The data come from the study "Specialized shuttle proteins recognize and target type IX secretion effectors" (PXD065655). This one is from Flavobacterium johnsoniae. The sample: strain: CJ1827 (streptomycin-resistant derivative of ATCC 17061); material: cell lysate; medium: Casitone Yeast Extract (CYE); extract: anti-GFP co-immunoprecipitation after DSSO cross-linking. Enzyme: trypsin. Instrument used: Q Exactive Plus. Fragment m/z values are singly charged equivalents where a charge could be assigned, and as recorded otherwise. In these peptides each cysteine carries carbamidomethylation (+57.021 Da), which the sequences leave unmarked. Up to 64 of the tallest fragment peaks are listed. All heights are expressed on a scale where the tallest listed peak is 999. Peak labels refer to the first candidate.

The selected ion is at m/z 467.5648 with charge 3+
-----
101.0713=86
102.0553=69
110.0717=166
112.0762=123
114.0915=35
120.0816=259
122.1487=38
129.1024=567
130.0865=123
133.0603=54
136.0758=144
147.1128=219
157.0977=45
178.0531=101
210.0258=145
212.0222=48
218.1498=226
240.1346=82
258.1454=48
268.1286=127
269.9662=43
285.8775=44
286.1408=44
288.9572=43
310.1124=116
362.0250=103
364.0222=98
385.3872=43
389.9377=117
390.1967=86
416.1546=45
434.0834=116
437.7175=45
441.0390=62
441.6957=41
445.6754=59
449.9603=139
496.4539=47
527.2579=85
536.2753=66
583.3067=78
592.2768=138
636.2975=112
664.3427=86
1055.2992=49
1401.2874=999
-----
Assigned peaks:
- 147.11: y1
- 218.15: y2
- 390.20: y4
- 527.26: y5
- 157.10: b1
- 286.14: b2
- 437.72: b7^2+
- 592.28: b10^2+
- 130.09: y1-17
- 268.13: b2-18
- 129.10: a1
- 258.15: a2
- 310.11: internal-HGD
- 101.07: imm. Q
- 102.06: imm. E
- 110.07: imm. H
- 120.08: imm. F
Best match: (+27.99)-KEEIFAQHGDAK
Certainty: highly likely
Other candidates: none in contention
PTMs: formylation on the N-terminus
Molecular formula: C61H93N17O21
Theoretical neutral mass: 1399.6732 Da
Precursor error: -0.4 ppm
Share of listed intensity explained: 44%
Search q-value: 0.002
Precursor neutral mass: 1399.673 Da